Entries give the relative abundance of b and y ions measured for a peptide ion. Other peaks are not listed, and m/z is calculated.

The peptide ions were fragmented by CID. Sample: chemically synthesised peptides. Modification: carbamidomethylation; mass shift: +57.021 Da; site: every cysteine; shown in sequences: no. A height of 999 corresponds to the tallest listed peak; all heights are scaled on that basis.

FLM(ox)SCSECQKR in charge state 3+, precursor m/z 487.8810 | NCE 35
(261.160, 90)(b2) (296.155, 10)(y4++) (404.193, 20)(y6++) (408.195, 30)(b3) (527.724, 360)(y8++)
(591.303, 20)(y4) (601.242, 999)(y9++) (657.784, 200)(y10++)

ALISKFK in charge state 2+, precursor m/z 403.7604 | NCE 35
(147.113, 20)(y1) (185.128, 480)(b2) (294.181, 40)(y2) (298.213, 50)(b3) (311.700, 290)(y5++)
(368.242, 140)(y6++) (385.245, 40)(b4) (422.276, 40)(y3) (509.308, 420)(y4) (513.340, 20)(b5)
(622.392, 999)(y5) (660.408, 30)(b6)

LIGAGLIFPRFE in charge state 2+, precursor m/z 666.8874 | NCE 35
(227.175, 30)(b2) (284.197, 30)(b3) (295.129, 20)(y2) (355.234, 50)(b4) (412.255, 160)(b5)
(451.230, 30)(y3) (519.827, 40)(b10++) (525.340, 320)(b6) (548.283, 649)(y4) (553.803, 80)(y10++)
(593.361, 160)(b11++) (610.345, 300)(y11++) (638.424, 450)(b7) (695.351, 999)(y5) (785.492, 320)(b8)
(808.435, 609)(y6) (882.545, 30)(b9) (921.519, 80)(y7) (978.541, 260)(y8) (1038.646, 30)(b10)
(1049.578, 30)(y9) (1106.599, 300)(y10)

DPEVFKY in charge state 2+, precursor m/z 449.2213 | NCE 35
(182.081, 809)(y1) (213.087, 370)(b2) (310.176, 440)(y2) (342.130, 959)(b3) (343.181, 190)(y5++)
(358.684, 280)(b6++) (391.708, 799)(y6++) (441.198, 859)(b4) (457.245, 999)(y3) (556.313, 679)(y4)
(588.266, 559)(b5) (685.356, 569)(y5) (716.361, 629)(b6) (782.408, 10)(y6)

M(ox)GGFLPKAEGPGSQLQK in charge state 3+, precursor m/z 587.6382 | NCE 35
(205.064, 86)(b2) (258.661, 17)(y4++) (262.086, 103)(b3) (379.214, 258)(y7++) (388.255, 17)(y3)
(407.725, 138)(y8++) (409.154, 103)(b4) (474.236, 103)(b9++) (502.747, 52)(b10++) (507.764, 52)(y10++)
(516.314, 52)(y4) (522.238, 207)(b5) (551.273, 138)(b11++) (571.812, 121)(y11++) (579.784, 34)(b12++)
(603.346, 52)(y5) (619.291, 17)(b6) (620.338, 999)(y12++) (660.367, 86)(y6) (676.880, 603)(y13++)
(687.330, 34)(b14++) (743.872, 52)(b15++) (747.386, 17)(b7) (750.414, 534)(y14++) (757.420, 155)(y7)
(778.925, 551)(y15++) (807.901, 258)(b16++) (814.442, 224)(y8) (943.484, 34)(y9) (947.466, 52)(b9)
(1004.487, 52)(b10) (1014.521, 34)(y10)

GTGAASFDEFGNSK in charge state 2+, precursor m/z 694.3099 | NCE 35
(216.098, 10)(b3) (234.145, 50)(y2) (287.135, 100)(b4) (348.188, 80)(y3) (358.172, 110)(b5)
(405.209, 210)(y4) (445.204, 50)(b6) (472.211, 10)(y8++) (515.727, 20)(y9++) (551.246, 40)(y10++)
(552.278, 280)(y5) (586.765, 40)(y11++) (592.273, 50)(b7) (615.275, 200)(y12++) (665.799, 30)(y13++)
(681.320, 190)(y6) (707.299, 50)(b8) (796.347, 559)(y7) (836.342, 60)(b9) (943.416, 609)(y8)
(983.411, 60)(b10) (1030.448, 999)(y9) (1040.432, 30)(b11) (1101.485, 529)(y10) (1154.475, 60)(b12)
(1172.522, 30)(y11) (1229.543, 60)(y12) (1241.507, 20)(b13)

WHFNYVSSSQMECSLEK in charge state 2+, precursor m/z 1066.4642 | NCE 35
(324.146, 328)(b2) (389.239, 33)(y3) (471.214, 246)(b3) (476.271, 49)(y4) (585.257, 98)(b4)
(618.775, 16)(b10++) (636.302, 131)(y5) (748.320, 491)(b5) (765.345, 147)(y6) (774.339, 33)(y13++)
(831.361, 49)(y14++) (847.389, 999)(b6) (896.385, 229)(y7) (904.895, 33)(y15++) (934.421, 213)(b7)
(973.425, 377)(y16++) (993.411, 98)(b16++) (1021.453, 213)(b8) (1024.444, 82)(y8) (1108.485, 115)(b9)
(1111.476, 131)(y9) (1198.508, 180)(y10) (1236.543, 115)(b10) (1285.540, 622)(y11) (1367.584, 197)(b11)
(1384.608, 328)(y12) (1496.626, 147)(b12) (1547.672, 115)(y13) (1656.657, 16)(b13) (1661.715, 197)(y14)
(1743.689, 33)(b14) (1808.783, 377)(y15) (1856.773, 49)(b15) (1985.816, 49)(b16)

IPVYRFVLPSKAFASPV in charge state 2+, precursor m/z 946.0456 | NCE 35
(302.171, 10)(y3) (629.377, 30)(b5) (686.411, 30)(b12++) (719.409, 10)(y7) (759.945, 50)(b13++)
(776.445, 30)(b6) (791.443, 20)(y14++) (795.464, 60)(b14++) (806.441, 10)(y8) (838.980, 210)(b15++)
(840.977, 10)(y15++) (875.514, 350)(b7) (887.506, 50)(b16++) (889.504, 50)(y16++) (903.493, 220)(y9)
(988.598, 999)(b8) (1016.578, 60)(y10) (1085.651, 30)(b9) (1172.683, 40)(b10) (1262.714, 10)(y12)
(1300.778, 100)(b11) (1371.815, 60)(b12) (1518.883, 10)(b13) (1589.920, 40)(b14) (1676.952, 30)(b15)

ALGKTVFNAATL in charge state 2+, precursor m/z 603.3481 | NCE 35
(233.150, 218)(y2) (285.684, 18)(b6++) (304.187, 36)(y3) (370.245, 36)(b4) (375.224, 36)(y4)
(451.758, 73)(b9++) (471.293, 73)(b5) (482.777, 36)(y9++) (487.277, 164)(b10++) (489.267, 91)(y5)
(511.287, 327)(y10++) (537.801, 999)(b11++) (567.830, 54)(y11++) (570.361, 254)(b6) (636.335, 145)(y6)
(717.429, 182)(b7) (735.404, 18)(y7) (831.472, 127)(b8) (836.451, 36)(y8) (902.509, 164)(b9)
(973.547, 599)(b10) (1021.568, 109)(y10) (1074.594, 36)(b11)

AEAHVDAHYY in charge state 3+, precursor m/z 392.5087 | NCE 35
(182.081, 30)(y1) (201.087, 120)(b2) (345.145, 70)(y2) (384.172, 60)(y6++) (409.183, 50)(b4)
(416.191, 80)(b8++) (452.701, 30)(y7++) (488.220, 999)(y8++) (497.723, 90)(b9++) (552.741, 260)(y9++)
(553.241, 160)(y4) (668.267, 30)(y5) (767.336, 20)(y6)

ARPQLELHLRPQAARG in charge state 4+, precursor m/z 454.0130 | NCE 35
(227.132, 20)(b4++) (228.146, 90)(b2) (251.640, 90)(y5++) (252.481, 10)(y7+++) (283.674, 70)(b5++)
(300.167, 40)(y6++) (303.178, 20)(y3) (315.847, 30)(b8+++) (325.198, 20)(b3) (335.862, 859)(y9+++)
(348.195, 160)(b6++) (353.542, 10)(b9+++) (374.215, 889)(y4) (378.217, 110)(y7++) (404.737, 80)(b7++)
(405.575, 90)(b10+++) (416.570, 170)(y11+++) (434.759, 939)(y8++) (437.926, 50)(b11+++) (473.267, 110)(b8++)
(480.613, 20)(b12+++) (496.951, 10)(y13+++) (503.289, 999)(y9++) (504.292, 769)(b13+++) (527.971, 20)(b14+++)
(529.302, 110)(y14+++) (529.809, 300)(b9++) (559.831, 949)(y10++) (566.341, 290)(b5) (580.004, 70)(b15+++)
(581.336, 50)(y15+++) (599.326, 160)(y6) (607.859, 140)(b10++) (624.352, 390)(y11++) (656.386, 10)(b11++)
(680.894, 130)(y12++) (695.383, 500)(b6) (720.415, 40)(b12++) (744.923, 20)(y13++) (791.452, 20)(b14++)
(808.468, 150)(b7)